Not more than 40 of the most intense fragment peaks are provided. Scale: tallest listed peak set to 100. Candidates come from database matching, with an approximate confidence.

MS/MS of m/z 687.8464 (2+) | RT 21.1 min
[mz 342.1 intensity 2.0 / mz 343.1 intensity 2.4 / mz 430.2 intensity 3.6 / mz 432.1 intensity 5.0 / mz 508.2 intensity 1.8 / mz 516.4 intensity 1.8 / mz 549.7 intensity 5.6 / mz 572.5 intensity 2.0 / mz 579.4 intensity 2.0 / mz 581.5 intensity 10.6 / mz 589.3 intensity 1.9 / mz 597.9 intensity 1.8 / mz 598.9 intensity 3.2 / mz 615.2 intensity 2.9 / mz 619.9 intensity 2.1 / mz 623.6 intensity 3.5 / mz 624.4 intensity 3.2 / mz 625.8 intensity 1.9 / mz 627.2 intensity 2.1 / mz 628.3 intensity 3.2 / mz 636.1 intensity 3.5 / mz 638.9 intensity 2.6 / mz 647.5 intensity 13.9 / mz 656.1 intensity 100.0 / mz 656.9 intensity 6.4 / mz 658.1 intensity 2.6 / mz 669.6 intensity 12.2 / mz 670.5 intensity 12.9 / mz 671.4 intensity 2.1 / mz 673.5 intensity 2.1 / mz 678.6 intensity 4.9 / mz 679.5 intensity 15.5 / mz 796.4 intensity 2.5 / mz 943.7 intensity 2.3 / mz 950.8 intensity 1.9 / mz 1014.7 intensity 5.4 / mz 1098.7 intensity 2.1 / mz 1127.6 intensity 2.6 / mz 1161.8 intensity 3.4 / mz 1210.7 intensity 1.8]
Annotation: 579.4 -> y5, 943.7 -> y8 +NHL, 1161.8 -> y10 +M[+15.9949]A, 581.5 -> y10(2+), 432.1 -> b4, 796.4 -> b7 +NHL, 1127.6 -> b10 +AM[+15.9949]I, 1210.7 -> b11-18
Top candidate: NVM[+15.9949]ANHLAM[+15.9949]ITK
Confidence: 0.99
Modifications: oxidation on M3 and oxidation on M9
Formula: C57H99N17O18S2
Theoretical neutral mass: 1373.6795 Da
Matched intensity: 11%
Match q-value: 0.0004
Observed mass: 1373.678 Da

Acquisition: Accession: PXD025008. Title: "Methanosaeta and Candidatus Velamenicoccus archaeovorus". Sample details: run type: fraction series; organism: Methanosaeta and Candidatus Velamenicoccus archaeovorus (enrichment culture); material: cells; medium: methanogenic medium with limonene as carbon source; fraction: gel slice 01. Peptides were produced with trypsin as the protease. Fragmentation: CID; instrument: LTQ Orbitrap Velos. Expect fragment mass errors of up to 0.5 m/z.